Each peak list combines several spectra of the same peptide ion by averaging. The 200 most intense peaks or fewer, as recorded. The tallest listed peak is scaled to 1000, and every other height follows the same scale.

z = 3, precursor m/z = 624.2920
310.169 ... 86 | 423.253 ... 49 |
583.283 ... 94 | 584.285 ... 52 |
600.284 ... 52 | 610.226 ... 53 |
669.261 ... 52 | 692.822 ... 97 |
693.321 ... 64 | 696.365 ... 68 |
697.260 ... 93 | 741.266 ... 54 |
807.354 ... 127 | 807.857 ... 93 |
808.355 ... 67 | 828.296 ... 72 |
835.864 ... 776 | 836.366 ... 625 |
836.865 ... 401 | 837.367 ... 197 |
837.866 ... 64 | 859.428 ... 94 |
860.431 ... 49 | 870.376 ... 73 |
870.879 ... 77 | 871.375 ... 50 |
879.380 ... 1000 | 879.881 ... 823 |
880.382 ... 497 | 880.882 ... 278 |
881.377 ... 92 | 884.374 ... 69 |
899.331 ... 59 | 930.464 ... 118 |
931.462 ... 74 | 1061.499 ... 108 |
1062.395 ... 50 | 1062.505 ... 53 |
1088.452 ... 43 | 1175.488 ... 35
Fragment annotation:
310.169: y2
423.253: y3
583.283: y4
584.285: y4 13C
692.822: y10 2+
693.321: y10 2+ 13C
696.365: y5
807.354: y13 2+
807.857: y13 2+ 13C
808.355: y13 2+ 13C2
835.864: y14 2+
836.366: y14 2+ 13C
836.865: y14 2+ 13C2
837.367: y14 2+ 13C3
859.428: y6
860.431: y6 13C
870.376: y15-H2O 2+
870.879: y15-H2O 2+ 13C
871.375: y15-H2O 2+ 13C2
879.380: y15 2+
879.881: y15 2+ 13C
880.382: y15 2+ 13C2
880.882: y15 2+ 13C3
930.464: y7
931.462: y7 13C
1061.499: y8
1062.505: y8 13C
1175.488: b11
Best candidate: LSGGGDWHMAYIC(+57.02)LYK
ID confidence: confident
Modified residues: carbamidomethylation on C13
Chemical formula: C85H123N21O23S2
Monoisotopic mass: 1869.8542 Da
Bond coverage: 11 of 15
Order not fixed by the main ion series: G4-D6, W7-H8, Y15-K16

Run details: Sample species: Zea mays. For these spectra the fragmentation method was CID.